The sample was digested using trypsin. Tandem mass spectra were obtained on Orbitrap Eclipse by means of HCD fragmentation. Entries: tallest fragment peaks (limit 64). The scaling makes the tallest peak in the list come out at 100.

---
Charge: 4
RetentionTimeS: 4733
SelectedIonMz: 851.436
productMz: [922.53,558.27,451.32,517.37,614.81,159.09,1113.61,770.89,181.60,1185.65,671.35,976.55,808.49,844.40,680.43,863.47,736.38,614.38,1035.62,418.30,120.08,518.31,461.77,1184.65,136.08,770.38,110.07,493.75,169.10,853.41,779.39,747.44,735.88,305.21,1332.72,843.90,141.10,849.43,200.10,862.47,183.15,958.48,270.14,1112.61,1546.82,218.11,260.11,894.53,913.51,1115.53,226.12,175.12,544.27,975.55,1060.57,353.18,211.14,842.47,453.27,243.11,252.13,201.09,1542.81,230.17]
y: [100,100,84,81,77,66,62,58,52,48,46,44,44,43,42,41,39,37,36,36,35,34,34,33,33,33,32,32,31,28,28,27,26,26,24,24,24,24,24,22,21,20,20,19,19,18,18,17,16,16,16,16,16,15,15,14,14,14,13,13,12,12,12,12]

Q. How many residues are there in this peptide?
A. Peptide length = 23 residues.

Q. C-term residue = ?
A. The residue is lysine (K).

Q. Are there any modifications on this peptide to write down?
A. Yes. The peptide carries the following: a TMTpro tag on the N-terminus, oxidation on M12 and a TMTpro tag on K23.

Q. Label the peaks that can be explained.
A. 558.27: b7++, 451.32: y1, 614.81: b8++, 159.09: W immonium, 770.89: b11-H2O++ M+1, 671.35: b9++, 844.40: b12-H2O++ M+1, 736.38: y9-NH3++, 614.38: y2, 120.08: F immonium, 136.08: Y immonium, 770.38: b11-H2O++, 110.07: H immonium, 493.75: b6++, 779.39: b11++, 735.88: b10++, 305.21: whole tag, 843.90: b12-H2O++, 849.43: b5, 183.15: internal PL-CO, 958.48: y13-NH3++, 913.51: y5, 1115.53: b7, 1060.57: y6, 211.14: internal PL, 842.47: y4, 453.27: internal PLLE

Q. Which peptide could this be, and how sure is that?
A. (tmtpro)-ETGQEHELIESM(ox)PLLEWFANNYK(tmtpro) (high)

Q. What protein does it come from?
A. Eukaryotic peptide chain release factor subunit 1 (Etf1, Q8BWY3), residues 361 to 383.

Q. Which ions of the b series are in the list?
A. b5, b6, b7, b8, b9, b10 and b11.

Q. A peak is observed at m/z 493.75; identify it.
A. m/z 493.75, ion b6++, the first 6 residues (ETGQEH), charge 2+.

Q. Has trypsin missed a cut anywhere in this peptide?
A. No site was missed.